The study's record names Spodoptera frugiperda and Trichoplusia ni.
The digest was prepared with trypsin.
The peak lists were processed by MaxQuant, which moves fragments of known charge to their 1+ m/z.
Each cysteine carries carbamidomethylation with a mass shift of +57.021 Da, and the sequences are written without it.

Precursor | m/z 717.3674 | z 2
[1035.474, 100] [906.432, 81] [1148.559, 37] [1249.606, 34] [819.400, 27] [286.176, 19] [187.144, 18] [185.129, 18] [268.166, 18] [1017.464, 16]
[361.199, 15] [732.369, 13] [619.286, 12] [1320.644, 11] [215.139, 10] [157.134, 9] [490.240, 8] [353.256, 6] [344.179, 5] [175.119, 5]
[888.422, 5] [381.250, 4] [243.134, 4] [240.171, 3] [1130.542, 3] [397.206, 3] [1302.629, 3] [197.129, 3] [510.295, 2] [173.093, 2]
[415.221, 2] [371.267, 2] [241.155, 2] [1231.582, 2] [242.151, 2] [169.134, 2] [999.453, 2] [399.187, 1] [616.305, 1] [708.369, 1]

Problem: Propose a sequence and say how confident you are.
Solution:
1. LATLESSLEEWR: secure, 99%

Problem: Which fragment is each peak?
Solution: 157.13 a2+ | 173.09 int(AT) | 175.12 y1+ | 185.13 b2+ | 187.14 int(TL-CO) | 197.13 int(TL-H2O) | 215.14 int(TL) | 243.13 int(LE) | 268.17 b3-H2O+ | 286.18 b3+ | 361.20 y2+ | 381.25 b4-H2O+ | 415.22 int(ATLE) | 490.24 y3+ | 510.30 b5-H2O+ | 616.31 y10-H2O++ | 619.29 y4+ | 708.37 precursor-H2O++ | 732.37 y5+ | 819.40 y6+ | 888.42 y7-H2O+ | 906.43 y7+ | 1017.46 y8-H2O+ | 1035.47 y8+ | 1130.54 y9-H2O+ | 1148.56 y9+ | 1249.61 y10+ | 1302.63 y11-H2O+ | 1320.64 y11+

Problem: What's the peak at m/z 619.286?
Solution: Ion y4+ is the peak at m/z 619.286: the last 4 residues (EEWR), charge 1+.

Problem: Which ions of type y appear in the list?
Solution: y1, y2, y3, y4, y5, y6, y7, y8, y9, y10 and y11.

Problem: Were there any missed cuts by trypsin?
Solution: Zero.

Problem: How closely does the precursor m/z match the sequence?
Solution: The calculated m/z equals 717.3672; accordingly, the error equals +0.3 ppm.